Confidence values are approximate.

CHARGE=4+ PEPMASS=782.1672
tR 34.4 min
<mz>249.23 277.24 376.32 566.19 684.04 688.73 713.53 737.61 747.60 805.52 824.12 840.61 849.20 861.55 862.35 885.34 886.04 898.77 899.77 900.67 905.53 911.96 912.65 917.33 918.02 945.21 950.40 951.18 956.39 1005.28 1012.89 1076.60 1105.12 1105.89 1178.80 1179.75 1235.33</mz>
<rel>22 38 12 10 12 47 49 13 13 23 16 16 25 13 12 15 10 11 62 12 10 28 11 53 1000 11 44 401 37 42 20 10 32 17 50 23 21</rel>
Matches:
1) IYVPALIFGQLLTSSNYDDDEK(+8)K(+8)VTGGR(+10): 99%
Modified residues: a heavy SILAC label on K22, a heavy SILAC label on K23 and a heavy SILAC label on R28
Chemical formula: C121[13C]18H219N27[15N]8O45
Mass error: +3.4 ppm
Share of listed intensity explained: 10%
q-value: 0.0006
From protein: DNA topoisomerase 2-alpha (Top2a, Q01320)
Position in protein: 134-161
Neutral mass: 3124.640 Da
Peaks accounted for:
a2 249.23
b2 277.24
y14^2 805.52
y15^2 849.20
y27^3 1005.28
y21^2 1178.80
y22^2 1235.33

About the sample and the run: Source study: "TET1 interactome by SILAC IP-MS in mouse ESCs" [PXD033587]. The biological source of the sample is Mus musculus. Sample details: material: embryonic stem cells; silac mix: empty vector IP (light) vs Tet1 FLAG IP (heavy). Digestion was done with trypsin. The instrument in this experiment was LTQ Orbitrap Velos; ions were fragmented by CID. Low-resolution MS/MS; allow 0.5 m/z on fragment masses.